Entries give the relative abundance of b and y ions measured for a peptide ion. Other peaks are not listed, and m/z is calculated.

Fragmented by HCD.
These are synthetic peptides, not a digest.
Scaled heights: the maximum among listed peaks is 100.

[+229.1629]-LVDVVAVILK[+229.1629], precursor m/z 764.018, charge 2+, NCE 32
343.254;54[b1] 376.276;52[y1] 442.323;35[b2] 489.360;49[y2] 557.350;100[b3]
602.444;50[y3] 656.418;53[b4] 701.512;32[y4] 755.486;59[b5] 772.549;55[y5]
826.524;43[b6] 871.618;43[y6] 925.592;54[b7] 970.686;54[y7] 1038.676;36[b8]
1085.713;32[y8] 1151.760;17[b9] 1184.782;33[y9]

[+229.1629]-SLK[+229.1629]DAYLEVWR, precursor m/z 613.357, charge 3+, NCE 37
175.119;45[y1] 317.202;9[b1] 361.198;6[y2] 394.276;5[b3++] 430.286;5[b2]
451.789;73[b4++] 460.267;22[y3] 487.308;20[b5++] 568.839;41[b6++] 589.309;7[y4]
625.381;35[b7++] 689.903;100[b8++] 702.393;7[y5] 704.893;6[y9++] 739.437;31[b9++]
761.435;9[y10++] 832.477;14[b10++] 865.457;7[y6] 902.571;2[b4] 936.494;38[y7]
973.608;1[b5] 1051.521;9[y8] 1136.672;2[b6] 1378.798;2[b8] 1477.867;1[b9]

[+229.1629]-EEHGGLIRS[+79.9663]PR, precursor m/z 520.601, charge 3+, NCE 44
175.119;100[y1] 272.172;91[y2] 313.161;43[b3++] 341.672;38[b4++] 359.213;26[b1]
370.182;60[b5++] 426.724;12[b6++] 483.266;4[b7++] 488.255;70[b2] 561.317;13[b8++]
625.314;7[b3] 682.336;5[b4] 739.357;14[b5] 852.441;11[b6]

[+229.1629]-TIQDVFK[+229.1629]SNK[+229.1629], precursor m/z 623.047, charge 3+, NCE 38
331.218;38[b1] 376.276;23[y1] 444.302;23[b2] 467.808;15[y4++] 490.319;8[y2]
541.342;23[y5++] 572.361;15[b3] 577.351;31[y3] 590.876;100[y6++] 645.895;15[b7++]
648.390;15[y7++] 687.387;62[b4] 689.411;8[b8++] 712.419;23[y8++] 768.961;23[y9++]
786.456;8[b5]

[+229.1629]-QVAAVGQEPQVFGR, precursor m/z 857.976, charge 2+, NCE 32
175.119;15[y1] 232.140;7[y2] 358.229;100[b1] 379.209;12[y3] 457.297;60[b2]
478.277;6[y4] 528.334;57[b3] 599.371;72[b4] 606.336;1[y5] 698.440;57[b5]
703.389;97[y6] 755.461;14[b6] 832.431;10[y7] 883.520;22[b7] 960.490;8[y8]
1012.562;63[b8] 1017.511;63[y9] 1109.615;1[b9] 1116.580;32[y10] 1187.617;39[y11]
1237.674;7[b10] 1258.654;63[y12] 1336.742;6[b11] 1357.722;53[y13] 1483.811;2[b12]

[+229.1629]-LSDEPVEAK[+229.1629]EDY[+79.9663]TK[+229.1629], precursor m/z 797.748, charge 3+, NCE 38
343.254;43[b1] 376.276;29[y1] 430.286;13[b2] 477.323;12[y2] 545.313;100[b3]
661.344;11[y6++] 674.356;58[b4] 696.862;25[y7++] 714.411;26[b9++] 720.353;32[y3]
761.384;8[y8++] 778.932;12[b10++] 835.380;15[y4] 836.446;42[b11++] 859.444;26[y10++]
870.477;13[b6] 923.966;13[y11++] 957.961;4[b12++] 964.423;5[y5] 981.479;4[y12++]
999.520;23[b7] 1008.484;3[b13++] 1024.995;12[y13++] 1070.557;15[b8] 1392.718;3[y7]

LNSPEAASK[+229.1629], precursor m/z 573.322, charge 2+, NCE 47
228.134;39[b2] 315.166;10[b3] 376.276;63[y1] 463.308;100[y2] 534.345;72[y3]
605.382;86[y4] 734.425;33[y5] 831.477;15[y6]

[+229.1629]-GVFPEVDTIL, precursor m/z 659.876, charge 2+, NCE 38
132.102;2[y1] 245.186;7[y2] 287.192;2[b1] 386.260;23[b2] 533.328;94[b3]
630.381;1[b4] 759.424;100[b5] 858.492;15[b6] 973.519;32[b7] 1074.567;11[b8]

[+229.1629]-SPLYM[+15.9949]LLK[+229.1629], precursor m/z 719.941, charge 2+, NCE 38
317.202;100[b1] 376.276;54[y1] 414.255;2[b2] 489.360;28[y2] 527.339;24[b3]
561.843;8[y7++] 602.444;24[y3] 690.402;22[b4] 749.479;4[y4] 837.438;6[b5]
912.543;5[y5] 950.522;5[b6] 1063.606;3[b7] 1122.679;9[y7]

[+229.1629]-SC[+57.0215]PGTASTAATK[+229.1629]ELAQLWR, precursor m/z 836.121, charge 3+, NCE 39
175.119;100[y1] 317.202;60[b1] 361.198;30[y2] 474.282;20[y3] 477.233;90[b2]
602.341;10[y4] 636.885;10[y8++] 673.378;20[y5] 687.409;20[y9++] 722.927;20[y10++]
732.355;30[b5] 786.462;40[y6] 796.429;10[b12++] 852.486;10[y13++] 860.951;40[b13++]
888.004;20[y14++] 890.424;20[b7] 915.505;30[y7] 917.493;30[b14++] 953.011;40[b15++]
967.039;20[y16++] 1015.565;90[y17++] 1017.041;40[b16++] 1073.583;20[b17++] 1095.581;20[y18++]
1166.622;20[b18++] 1272.763;10[y8]

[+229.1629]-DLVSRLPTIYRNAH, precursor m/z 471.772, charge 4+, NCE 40
156.077;100[y1] 227.114;27[y2] 341.157;5[y3] 345.197;67[b1] 400.745;66[b5++]
437.730;2[y7++] 457.287;16[b6++] 458.281;51[b2] 486.257;1[y8++] 497.258;4[y4]
505.813;2[b7++] 515.310;16[b11+++] 553.324;8[b12+++] 556.337;17[b8++] 557.350;27[b3]
612.879;7[b9++] 644.382;7[b4] 660.321;10[y5] 664.365;2[y11++] 694.411;6[b10++]
713.899;2[y12++] 773.405;6[y6] 874.453;5[y7]

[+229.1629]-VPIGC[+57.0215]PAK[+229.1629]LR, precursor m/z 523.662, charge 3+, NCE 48
175.119;42[y1] 288.203;6[y2] 329.239;100[b1] 407.279;7[y5++] 426.291;7[b2]
487.294;2[y6++] 515.805;5[y7++] 539.375;7[b3] 572.347;6[y8++] 596.397;9[b4]
620.873;15[y9++] 645.461;1[y3] 716.498;1[y4] 756.428;3[b5] 813.551;11[y5]
973.581;2[y6] 1030.603;11[y7] 1143.687;3[y8] 1240.740;2[y9]

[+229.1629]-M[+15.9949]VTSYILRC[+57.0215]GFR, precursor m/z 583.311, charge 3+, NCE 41
175.119;100[y1] 322.187;6[y2] 348.174;6[y5++] 377.206;12[b1] 379.209;20[y3]
404.716;6[y6++] 461.258;6[y7++] 476.274;6[b2] 539.240;54[y4] 542.790;22[y8++]
586.306;72[y9++] 636.830;18[y10++] 664.354;24[b4] 685.362;8[b9++] 686.364;40[y11++]
713.873;8[b10++] 808.425;4[y6] 827.417;10[b5] 921.509;4[y7] 940.501;2[b6]
1084.572;2[y8] 1171.604;6[y9] 1272.652;4[y10] 1371.720;4[y11]

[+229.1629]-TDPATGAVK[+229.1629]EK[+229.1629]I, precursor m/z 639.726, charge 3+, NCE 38
331.218;11[b1] 446.245;100[b2] 488.334;6[y4++] 489.360;11[y2] 537.868;4[y5++]
543.298;1[b3] 573.387;3[y6++] 601.897;6[y7++] 614.335;4[b4] 618.402;9[y3]
650.387;8[b9++] 652.421;9[y8++] 687.940;4[y9++] 714.909;7[b10++] 736.466;89[y10++]
772.404;3[b6] 793.980;7[y11++] 843.441;4[b7] 942.509;2[b8] 1074.729;2[y5]
1202.787;2[y7] 1303.835;1[y8]